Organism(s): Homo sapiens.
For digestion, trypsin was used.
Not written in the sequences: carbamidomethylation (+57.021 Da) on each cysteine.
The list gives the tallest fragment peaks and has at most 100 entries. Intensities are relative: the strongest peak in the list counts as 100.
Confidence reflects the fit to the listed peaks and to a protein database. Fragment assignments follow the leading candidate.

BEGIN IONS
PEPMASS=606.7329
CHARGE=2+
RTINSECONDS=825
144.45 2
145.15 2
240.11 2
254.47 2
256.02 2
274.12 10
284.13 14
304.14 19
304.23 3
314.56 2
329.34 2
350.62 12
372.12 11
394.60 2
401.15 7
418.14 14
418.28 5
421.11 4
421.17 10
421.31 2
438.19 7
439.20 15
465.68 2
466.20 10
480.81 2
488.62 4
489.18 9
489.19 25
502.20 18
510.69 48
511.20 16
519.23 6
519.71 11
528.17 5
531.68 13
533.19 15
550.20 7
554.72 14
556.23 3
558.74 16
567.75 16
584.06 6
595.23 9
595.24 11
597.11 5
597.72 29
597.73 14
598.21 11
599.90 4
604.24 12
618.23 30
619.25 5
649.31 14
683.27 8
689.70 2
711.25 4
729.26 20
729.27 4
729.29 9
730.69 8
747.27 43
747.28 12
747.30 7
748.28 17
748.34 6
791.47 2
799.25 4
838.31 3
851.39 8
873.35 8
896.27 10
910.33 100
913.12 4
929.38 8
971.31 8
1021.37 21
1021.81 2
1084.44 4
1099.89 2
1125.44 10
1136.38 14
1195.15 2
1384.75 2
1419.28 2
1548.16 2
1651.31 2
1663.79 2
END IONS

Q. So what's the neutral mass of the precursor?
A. The expression (m/z − 1.00728) × 2 evaluates to 1211.451 Da.

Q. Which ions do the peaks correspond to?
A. 418.14 is y2, 421.17 is int QYE, 466.20 is b4, 489.19 is y3, 510.69 is y7-H2O 2+, 519.71 is y7 2+, 595.24 is b5, 597.73 is parent-H2O 2+, 598.21 is parent-NH3 2+, 618.23 is y4, 729.26 is y5-H2O, 747.27 is y5, 910.33 is y6, 1021.37 is y7-NH3, 1125.44 is y8

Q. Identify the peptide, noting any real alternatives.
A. SSQYEEAY[Phospho]R, probability 99%

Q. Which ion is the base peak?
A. The peak at m/z 910.33 comes from y6, that is, the last 6 residues (YEEAYR), charge 1+.

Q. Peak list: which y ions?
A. y2, y3, y4, y5, y6, y7 and y8.

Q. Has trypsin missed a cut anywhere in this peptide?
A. No missed cleavages.

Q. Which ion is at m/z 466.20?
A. The peak at m/z 466.20 is assigned to b4, which represents the first 4 residues (SSQY), charge 1+.